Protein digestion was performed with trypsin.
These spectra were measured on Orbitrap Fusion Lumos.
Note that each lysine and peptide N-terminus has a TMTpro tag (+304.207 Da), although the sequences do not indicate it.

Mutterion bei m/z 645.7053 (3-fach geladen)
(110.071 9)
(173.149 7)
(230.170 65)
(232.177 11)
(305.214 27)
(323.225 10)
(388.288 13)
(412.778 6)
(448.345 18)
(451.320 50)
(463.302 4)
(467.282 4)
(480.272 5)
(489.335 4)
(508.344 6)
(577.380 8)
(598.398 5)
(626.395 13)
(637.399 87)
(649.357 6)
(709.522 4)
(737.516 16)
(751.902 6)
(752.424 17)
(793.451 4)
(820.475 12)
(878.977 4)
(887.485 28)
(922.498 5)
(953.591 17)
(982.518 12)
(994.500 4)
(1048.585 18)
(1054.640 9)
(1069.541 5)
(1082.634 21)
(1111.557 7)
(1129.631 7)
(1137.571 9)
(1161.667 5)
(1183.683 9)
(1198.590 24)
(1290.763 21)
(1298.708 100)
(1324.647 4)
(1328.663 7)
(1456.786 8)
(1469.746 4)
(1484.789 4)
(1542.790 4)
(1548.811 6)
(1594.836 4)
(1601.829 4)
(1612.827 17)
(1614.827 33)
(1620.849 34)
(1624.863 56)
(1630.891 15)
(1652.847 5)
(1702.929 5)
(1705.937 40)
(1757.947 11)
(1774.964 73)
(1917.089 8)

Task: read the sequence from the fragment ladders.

Precursor record: m/z 645.7053 | charge 3+ | neutral mass 1934.094 Da.

y ions in order from the C-terminus, measured from water plus a proton (19.018):
y1 451.320: +432.302 = K(+304.21)
y2 637.399: +186.079 = W
y3 752.424: +115.025 = D
y5 982.518: +230.094 = a gap that may be E + T, or M + V (this step gives no order)
y6 1111.557: +129.039 = E
y7 1198.590: +87.033 = S
What remains between the final y ion and the whole peptide (MH+)? 736.51 = K(+304.21) with the terminal +304.21

b ladder as read from the N-terminus, with a proton (1.007) as the base:
b1 737.516: +736.509 = K(+304.21) with the terminal +304.21
b3 953.591: +216.075 = a gap that may be C + L/I, or D + T, or E + S (this step gives no order)
b4 1082.634: +129.043 = E
b5 1183.683: +101.049 = T
b6 1298.708: +115.025 = D
b7 1484.789: +186.081 = W
Delta (MH+ - H2O - last b): 432.30 = K(+304.21)

The peptide comes out as KSEETDWK, calculated mass 1934.093 Da.

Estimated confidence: 99%
Peak annotations:
305.214	whole tag
412.778	b2(2+)
451.320	y1
637.399	y2
709.522	a1
737.516	b1
752.424	y3
953.591	b3
982.518	y5
1054.640	a4
1082.634	b4
1111.557	y6
1183.683	b5
1198.590	y7
1298.708	b6
1456.786	a7
1484.789	b7